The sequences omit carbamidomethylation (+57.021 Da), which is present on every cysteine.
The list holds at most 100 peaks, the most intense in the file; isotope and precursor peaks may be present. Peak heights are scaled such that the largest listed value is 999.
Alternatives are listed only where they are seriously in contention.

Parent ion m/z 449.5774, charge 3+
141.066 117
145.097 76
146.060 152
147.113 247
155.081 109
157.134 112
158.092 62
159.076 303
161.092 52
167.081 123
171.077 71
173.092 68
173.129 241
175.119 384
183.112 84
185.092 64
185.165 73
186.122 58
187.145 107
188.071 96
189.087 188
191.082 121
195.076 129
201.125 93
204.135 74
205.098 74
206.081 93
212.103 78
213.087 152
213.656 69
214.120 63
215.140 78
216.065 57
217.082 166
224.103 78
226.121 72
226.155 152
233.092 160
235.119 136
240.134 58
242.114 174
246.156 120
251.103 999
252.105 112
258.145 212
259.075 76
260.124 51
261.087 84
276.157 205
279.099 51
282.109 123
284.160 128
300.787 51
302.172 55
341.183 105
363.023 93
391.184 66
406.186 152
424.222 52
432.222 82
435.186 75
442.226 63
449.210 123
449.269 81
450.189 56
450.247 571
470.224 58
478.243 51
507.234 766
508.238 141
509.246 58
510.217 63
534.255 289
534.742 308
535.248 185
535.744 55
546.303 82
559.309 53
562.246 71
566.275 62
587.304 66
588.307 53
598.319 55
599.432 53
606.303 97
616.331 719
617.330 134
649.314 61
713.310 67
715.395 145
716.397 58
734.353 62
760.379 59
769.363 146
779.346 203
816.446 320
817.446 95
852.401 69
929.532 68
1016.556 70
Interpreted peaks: 616.331 y5, 816.446 y7, 159.076 b2, 147.113 y1, 258.145 y2-H2O, 276.157 y2, 242.114 int. SAT-H2O, 715.395 y6, 617.330 y5 iso1, 284.160 int. TSL-H2O, 141.066 b2-H2O, 341.183 int. PKD, 817.446 y7 iso1, 212.103 b3-H2O, 1016.556 y9, 929.532 y8, 391.184 y3, 716.397 y6 iso1, 470.224 int. PKDE, 302.172 int. TSL, 598.319 y5-H2O, 559.309 y10++, 260.124 int. SAT
Top candidate: ASATSLTVPKDEK - firm
Modifications: none; Molecular formula: C57H99N15O22; Monoisotopic mass: 1345.7089 Da; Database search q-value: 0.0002; Protein's organism: Rattus norvegicus; Measured neutral mass: 1345.710 Da; Residues whose order the peaks leave open: A1-S2, P9-K10

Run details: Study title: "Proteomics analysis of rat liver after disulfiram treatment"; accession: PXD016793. Sampled organism(s): Rattus norvegicus. Sample conditions: strain: Sprague-Dawley; material: liver; treatment: disulfiram; dose: 100 mg/kg body weight; medium: standard diet; time: 12 weeks. Digestion was done with trypsin. Mass spectrometer Q Exactive, fragmentation HCD.